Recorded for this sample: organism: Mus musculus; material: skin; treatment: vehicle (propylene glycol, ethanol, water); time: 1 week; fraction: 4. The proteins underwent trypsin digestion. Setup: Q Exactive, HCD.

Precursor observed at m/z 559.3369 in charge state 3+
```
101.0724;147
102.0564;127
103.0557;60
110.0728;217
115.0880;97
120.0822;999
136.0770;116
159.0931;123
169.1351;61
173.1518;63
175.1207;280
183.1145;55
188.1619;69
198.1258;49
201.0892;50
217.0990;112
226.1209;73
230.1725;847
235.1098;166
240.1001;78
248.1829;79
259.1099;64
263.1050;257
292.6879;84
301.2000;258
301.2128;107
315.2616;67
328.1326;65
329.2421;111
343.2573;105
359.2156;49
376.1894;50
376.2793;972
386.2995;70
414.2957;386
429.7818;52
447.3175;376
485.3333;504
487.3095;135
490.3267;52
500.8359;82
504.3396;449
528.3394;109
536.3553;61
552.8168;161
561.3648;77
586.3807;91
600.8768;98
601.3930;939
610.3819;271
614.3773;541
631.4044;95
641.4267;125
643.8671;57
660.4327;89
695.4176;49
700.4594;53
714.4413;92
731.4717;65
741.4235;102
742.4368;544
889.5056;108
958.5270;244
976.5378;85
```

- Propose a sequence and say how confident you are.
  (tmt)-AIAEQFSVPQK(tmt) (confidence 0.99)

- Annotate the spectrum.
  376.2793 is y1, 504.3396 is y2, 601.3930 is y3, 301.2000 is y3²⁺, 700.4594 is y4, 301.2128 is b1, 414.2957 is b2, 485.3333 is b3, 614.3773 is b4, 742.4368 is b5, 889.5056 is b6, 976.5378 is b7, 487.3095 is y2-NH3, 292.6879 is y3-NH3²⁺, 958.5270 is b7-H2O, 386.2995 is a2, 586.3807 is a4, 714.4413 is a5, 198.1258 is PQ-CO internal, 201.0892 is AE internal, 217.0990 is FS-H2O internal, 226.1209 is PQ internal, 235.1098 is FS internal, 101.0724 is imm(Q), 102.0564 is imm(E), 120.0822 is imm(F), 230.1725 is intact tag

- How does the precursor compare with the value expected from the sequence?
  The m/z should be 559.3310 in theory, so the error is +10.6 ppm.